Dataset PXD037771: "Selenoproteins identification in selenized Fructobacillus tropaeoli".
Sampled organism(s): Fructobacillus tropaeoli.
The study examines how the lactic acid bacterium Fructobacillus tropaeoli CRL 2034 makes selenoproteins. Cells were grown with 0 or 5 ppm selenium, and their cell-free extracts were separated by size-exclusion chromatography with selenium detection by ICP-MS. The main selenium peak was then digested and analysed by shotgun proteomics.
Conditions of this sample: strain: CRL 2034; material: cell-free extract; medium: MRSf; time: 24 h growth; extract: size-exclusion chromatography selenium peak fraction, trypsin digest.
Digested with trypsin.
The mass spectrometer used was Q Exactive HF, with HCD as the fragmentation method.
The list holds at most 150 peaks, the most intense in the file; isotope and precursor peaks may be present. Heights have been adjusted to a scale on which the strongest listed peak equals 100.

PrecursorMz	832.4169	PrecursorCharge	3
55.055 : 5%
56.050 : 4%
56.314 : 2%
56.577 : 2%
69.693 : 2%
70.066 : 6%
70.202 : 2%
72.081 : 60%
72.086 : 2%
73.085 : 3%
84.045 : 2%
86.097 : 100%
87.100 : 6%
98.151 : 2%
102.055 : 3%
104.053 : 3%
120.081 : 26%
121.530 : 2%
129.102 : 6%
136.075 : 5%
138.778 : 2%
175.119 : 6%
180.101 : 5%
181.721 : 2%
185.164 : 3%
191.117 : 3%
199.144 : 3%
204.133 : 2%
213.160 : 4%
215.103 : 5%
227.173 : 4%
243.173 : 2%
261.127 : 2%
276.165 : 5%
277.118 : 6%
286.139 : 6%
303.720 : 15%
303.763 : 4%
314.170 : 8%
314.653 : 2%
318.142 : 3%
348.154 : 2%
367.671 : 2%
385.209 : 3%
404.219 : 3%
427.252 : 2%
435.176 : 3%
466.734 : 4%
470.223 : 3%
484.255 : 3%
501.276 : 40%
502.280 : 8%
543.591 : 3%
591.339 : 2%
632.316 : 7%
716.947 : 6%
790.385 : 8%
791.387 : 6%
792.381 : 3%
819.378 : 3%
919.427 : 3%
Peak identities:
- y1, 175.119
- y2, 276.165
- y3, 404.219
- y4, 501.276
- y5, 632.316
- y7, 790.385
- y8, 919.427
- b2, 261.127
- b3, 318.142
- b8, 819.378
- y4-17, 484.255
- int. VL-28, 185.164
- int. VV, 199.144
- int. VL, 213.160
- int. VD, 215.103
- int. LL, 227.173
- int. FE, 277.118
- int. VDA, 286.139
- int. VVD, 314.170
- int. AFE, 348.154
- int. DGVL, 385.209
- int. LVVD, 427.252
- immonium P, 70.066
- immonium V, 72.081
- immonium E-18, 84.045
- immonium L/I, 86.097
- immonium E, 102.055
- immonium M, 104.053
- immonium F, 120.081
- immonium V M+1, 73.085
- immonium L/I M+1, 87.100
- y4 M+1, 502.280
- y7 M+1, 791.387
Peptide: IM[+15.9949]GMVDGVLLVVDAFEGTMPQTR - 0.85; or IMGM[+15.9949]VDGVLLVVDAFEGTMPQTR - 0.05
Too few site-determining ions to place the modification firmly.
Modifications: oxidation on M2
Chemical formula: C108H179N27O34S3
Backbone bonds with an ion: 10 of 22
Protein: Large ribosomal subunit assembly factor BipA (bipA, A0A3F3H0F6)
Protein positions: 93-115
Neutral mass: 2494.229 Da
Stretches of unproven order: I1-M2, M4-V8, L9-F15, G17-T18